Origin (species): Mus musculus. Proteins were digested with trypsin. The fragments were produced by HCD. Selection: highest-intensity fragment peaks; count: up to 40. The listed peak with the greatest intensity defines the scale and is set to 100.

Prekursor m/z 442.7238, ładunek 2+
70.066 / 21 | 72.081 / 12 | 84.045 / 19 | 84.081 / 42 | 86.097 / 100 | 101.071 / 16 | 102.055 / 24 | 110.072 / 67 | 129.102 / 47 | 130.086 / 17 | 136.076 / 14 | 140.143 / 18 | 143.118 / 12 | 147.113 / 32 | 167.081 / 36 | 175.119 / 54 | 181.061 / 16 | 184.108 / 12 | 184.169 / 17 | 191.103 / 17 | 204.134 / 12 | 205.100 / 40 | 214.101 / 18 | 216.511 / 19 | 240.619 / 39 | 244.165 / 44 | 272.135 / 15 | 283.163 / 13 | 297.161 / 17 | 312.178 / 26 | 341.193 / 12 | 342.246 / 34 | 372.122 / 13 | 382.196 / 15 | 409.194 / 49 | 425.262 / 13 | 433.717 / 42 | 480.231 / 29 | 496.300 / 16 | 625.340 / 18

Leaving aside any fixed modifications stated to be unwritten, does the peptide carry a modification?
None to report.

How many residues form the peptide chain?
7 amino acid residues.

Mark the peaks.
{"y1 +R": 175.119, "y2 +H": 312.178, "y3 +L": 425.262, "y4 +A": 496.300, "y5 +E": 625.340, "b3-NH3": 372.122, "a1": 101.071, "precursor-H2O^2+": 433.717, "imm. E-H2O": 84.045, "imm. L/I": 86.097, "imm. E": 102.055, "imm. H": 110.072}

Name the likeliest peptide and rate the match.
QMEALHR
Estimated confidence: 0.98

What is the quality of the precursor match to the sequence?
The theoretical m/z is 442.7240, which gives an error of -0.4 ppm.

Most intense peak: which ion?
Assignment for m/z 86.097: imm. L/I, i.e. the immonium ion of leucine or isoleucine.

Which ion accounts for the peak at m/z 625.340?
mz=625.340; ion=y5; description=the last 5 residues (EALHR), charge 1+

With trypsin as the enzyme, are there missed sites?
Missed sites: 0.